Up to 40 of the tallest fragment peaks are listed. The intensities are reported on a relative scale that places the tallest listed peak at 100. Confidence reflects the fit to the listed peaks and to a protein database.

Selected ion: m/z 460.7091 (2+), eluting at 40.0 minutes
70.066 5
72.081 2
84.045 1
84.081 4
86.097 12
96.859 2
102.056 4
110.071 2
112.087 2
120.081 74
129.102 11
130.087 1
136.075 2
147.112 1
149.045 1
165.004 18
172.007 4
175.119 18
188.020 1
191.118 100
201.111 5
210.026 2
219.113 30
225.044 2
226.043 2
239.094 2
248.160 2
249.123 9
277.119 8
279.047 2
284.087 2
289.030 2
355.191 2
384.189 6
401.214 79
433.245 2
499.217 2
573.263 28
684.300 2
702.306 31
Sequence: AFEGDPER
Posterior probability: 0.95
Mods: none
Formula: C39H57N11O15
Calculated monoisotopic mass: 919.4036 Da
Error: +0.1 ppm
Intensity explained: 82%
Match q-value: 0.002
Source protein: Beta-hexosaminidase (nagZ, Q9HZK0)
Residues: 132-139
Protein's organism: Pseudomonas aeruginosa
Precursor neutral mass: 919.404 Da
Stretches of unproven order: A1-F2, G4-D5, P6-E7
Peak labels: 175.119 is y1+ | 401.214 is y3+ | 573.263 is y5+ | 702.306 is y6+ | 219.113 is b2+ | 384.189 is y3-NH3+ | 499.217 is y4-NH3+ | 684.300 is y6-H2O+ | 191.118 is a2+ | 249.123 is internal FE-CO | 277.119 is internal FE | 70.066 is imm P | 84.045 is imm E-H2O | 102.056 is imm E | 112.087 is imm R-NH3 | 120.081 is imm F

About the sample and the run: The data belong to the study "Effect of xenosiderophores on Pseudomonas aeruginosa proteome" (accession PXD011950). Source organism: Pseudomonas aeruginosa PAO1. Conditions of this sample: strain: PAO1; material: cell lysate; medium: iron-starvation medium. The protease here was trypsin. Spectrometer: Q Exactive.